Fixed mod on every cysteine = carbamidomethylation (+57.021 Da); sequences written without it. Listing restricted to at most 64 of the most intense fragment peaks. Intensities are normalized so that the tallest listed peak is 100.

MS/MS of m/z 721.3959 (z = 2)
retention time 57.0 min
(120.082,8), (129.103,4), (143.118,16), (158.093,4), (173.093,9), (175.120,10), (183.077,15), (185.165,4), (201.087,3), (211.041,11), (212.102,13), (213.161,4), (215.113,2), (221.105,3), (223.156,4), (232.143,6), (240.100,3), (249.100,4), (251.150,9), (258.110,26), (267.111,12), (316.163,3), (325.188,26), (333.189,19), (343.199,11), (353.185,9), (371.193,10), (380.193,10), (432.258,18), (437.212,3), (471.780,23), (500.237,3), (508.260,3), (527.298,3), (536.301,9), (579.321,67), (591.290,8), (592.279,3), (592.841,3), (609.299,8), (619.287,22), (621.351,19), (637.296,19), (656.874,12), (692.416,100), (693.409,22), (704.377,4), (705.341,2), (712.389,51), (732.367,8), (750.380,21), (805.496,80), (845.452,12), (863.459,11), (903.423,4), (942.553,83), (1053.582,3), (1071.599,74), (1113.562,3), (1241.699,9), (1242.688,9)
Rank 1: EAGIEHLIFVTGR [99%]
Cleavages seen: 12 of 12 | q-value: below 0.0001 | Observed mass: 1440.777 Da | Residues whose order the peaks leave open: none
Fragment annotation: y1 = 175.120; y2 = 232.143; y3 = 333.189; y4 = 432.258; y5 = 579.321; y6 = 692.416; y7 = 805.496; y8 = 942.553; y8 2+ = 471.780; y9 = 1071.599; y9 2+ = 536.301; y10 2+ = 592.841; y11 = 1241.699; y11 2+ = 621.351; y12 2+ = 656.874; b2 = 201.087; b3 = 258.110; b4 = 371.193; b5 = 500.237; b6 = 637.296; b7 = 750.380; b8 = 863.459; y1-NH3 = 158.093; y2-NH3 = 215.113; y3-NH3 = 316.163; y9-H2O = 1053.582; y9-H2O 2+ = 527.298; b2-H2O = 183.077; b3-H2O = 240.100; b4-H2O = 353.185; b6-H2O = 619.287; b7-H2O = 732.367; b8-H2O = 845.452; a2 = 173.093; a4 = 343.199; a6 = 609.299; prec-H2O 2+ = 712.389; int(HL-CO) = 223.156; int(EH-H2O) = 249.100; int(HL) = 251.150; int(EH) = 267.111; int(IEH) = 380.193; int(GIEH) = 437.212; Imm-F = 120.082

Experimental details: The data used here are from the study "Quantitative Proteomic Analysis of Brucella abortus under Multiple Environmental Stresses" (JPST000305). Origin (species): Brucella abortus. Cells were washed, sonicated in lysis buffer, then proteins were reduced, alkylated and trypsin-digested in solution. Nano-LC C18, 195 min gradient, Q Exactive HF, data-dependent top-15 HCD, label-free quantification with Proteome Discoverer/SEQUEST. Experimental condition: strain: 104-M; material: cells. Protein cleavage by trypsin.